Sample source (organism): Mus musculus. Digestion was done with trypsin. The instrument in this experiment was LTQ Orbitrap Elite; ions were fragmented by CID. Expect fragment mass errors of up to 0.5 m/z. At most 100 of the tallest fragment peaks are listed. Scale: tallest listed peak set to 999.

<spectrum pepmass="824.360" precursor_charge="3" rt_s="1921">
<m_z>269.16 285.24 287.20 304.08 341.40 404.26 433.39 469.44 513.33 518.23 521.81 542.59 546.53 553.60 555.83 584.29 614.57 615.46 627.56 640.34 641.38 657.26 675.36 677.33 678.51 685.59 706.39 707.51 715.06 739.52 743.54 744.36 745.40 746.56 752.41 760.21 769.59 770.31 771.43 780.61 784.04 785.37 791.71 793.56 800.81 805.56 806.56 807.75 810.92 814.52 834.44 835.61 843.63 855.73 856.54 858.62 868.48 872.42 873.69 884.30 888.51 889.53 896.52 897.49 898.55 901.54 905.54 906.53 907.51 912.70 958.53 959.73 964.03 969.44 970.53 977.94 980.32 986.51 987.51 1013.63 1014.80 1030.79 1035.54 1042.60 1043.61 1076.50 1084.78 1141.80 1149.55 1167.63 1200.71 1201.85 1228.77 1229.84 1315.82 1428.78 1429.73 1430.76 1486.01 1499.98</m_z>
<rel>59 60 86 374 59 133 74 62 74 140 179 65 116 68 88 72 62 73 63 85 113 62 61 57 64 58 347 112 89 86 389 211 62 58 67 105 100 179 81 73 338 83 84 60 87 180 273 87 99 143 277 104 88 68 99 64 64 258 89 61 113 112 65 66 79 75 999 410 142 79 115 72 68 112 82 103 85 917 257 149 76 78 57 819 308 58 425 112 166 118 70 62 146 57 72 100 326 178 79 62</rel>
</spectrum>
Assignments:
ion	m/z
y7	905.54
b8	986.51
y8	1042.60
b18^2	1084.78
y7 isotope	906.53
y12^2	743.54
y2	304.08
y5	706.39
b13^2	784.04
b12	1429.73
y8 isotope	1043.61
y6	834.44
b7	872.42
b8 isotope	987.51
y8^2	521.81
b12 isotope	1430.76
y10	1228.77
b4	518.23
b3	404.26
a8	958.53
y7-17	888.51
b8-17	969.44
y5 isotope	707.51
y6 isotope	835.61
y13^2	800.81
y2-17	287.20
b8-17 isotope	970.53
y3	433.39
y10 isotope	1229.84
Peptide: SC[+57.0215]RNPEQNPC[+57.0215]SVHAQC[+57.0215]IEER [0.99]
PTMs: carbamidomethylation on C2, carbamidomethylation on C10 and carbamidomethylation on C16
Chemical formula: C96H155N35O36S3
Monoisotopic mass: 2470.0536 Da
Share of listed intensity explained: 57%
Bond coverage: 11 of 19
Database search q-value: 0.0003
From protein: Thrombospondin-4 (Thbs4, Q9Z1T2)
Protein's organism: Mus musculus
Precursor neutral mass: 2470.058 Da
Order taken from the database: S1-R3, P5-Q7, P9-C10, S11-V12, C16-I17, E19-R20